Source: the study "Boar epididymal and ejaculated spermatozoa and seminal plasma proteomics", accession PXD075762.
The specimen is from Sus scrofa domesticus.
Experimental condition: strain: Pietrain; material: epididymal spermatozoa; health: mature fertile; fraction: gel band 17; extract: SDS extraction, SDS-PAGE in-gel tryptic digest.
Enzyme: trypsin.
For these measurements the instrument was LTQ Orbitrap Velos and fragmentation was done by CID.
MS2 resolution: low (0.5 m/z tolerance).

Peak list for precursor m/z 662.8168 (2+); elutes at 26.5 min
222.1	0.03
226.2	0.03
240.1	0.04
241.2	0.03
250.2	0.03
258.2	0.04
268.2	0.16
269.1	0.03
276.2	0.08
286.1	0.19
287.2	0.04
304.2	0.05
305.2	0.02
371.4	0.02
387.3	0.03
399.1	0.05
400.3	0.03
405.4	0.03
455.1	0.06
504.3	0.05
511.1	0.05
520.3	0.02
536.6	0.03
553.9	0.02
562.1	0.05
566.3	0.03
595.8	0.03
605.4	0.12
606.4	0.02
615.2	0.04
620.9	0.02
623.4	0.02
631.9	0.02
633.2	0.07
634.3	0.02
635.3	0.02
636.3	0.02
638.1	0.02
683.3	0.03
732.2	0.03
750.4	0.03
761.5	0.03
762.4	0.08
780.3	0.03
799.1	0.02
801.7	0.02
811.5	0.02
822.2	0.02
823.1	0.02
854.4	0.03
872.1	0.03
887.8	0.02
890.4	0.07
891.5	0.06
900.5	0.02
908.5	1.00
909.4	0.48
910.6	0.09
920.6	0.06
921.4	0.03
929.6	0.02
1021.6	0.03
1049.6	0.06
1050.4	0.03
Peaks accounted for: y3 (405.4) | y4 (520.3) | y5 (683.3) | y6 (811.5) | y7 (908.5) | y10++ (605.4) | b3 (304.2) | b8 (920.6) | b9 (1049.6) | y2-H2O (258.2) | y3-H2O (387.3) | b3-H2O (286.1) | a3 or y2 (276.2) | y7 13C (909.4) | b8 13C (921.4) | b9 13C (1050.4)
Putative peptide: DSTIPKYDEEK, probability 99%
Modified residues: none
Calculated monoisotopic mass: 1323.6194 Da
Explained intensity: 56%
Bond coverage: 8 of 10
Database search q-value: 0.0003
Measured neutral mass: 1323.619 Da
Stretches of unproven order: S2-T3, E10-K11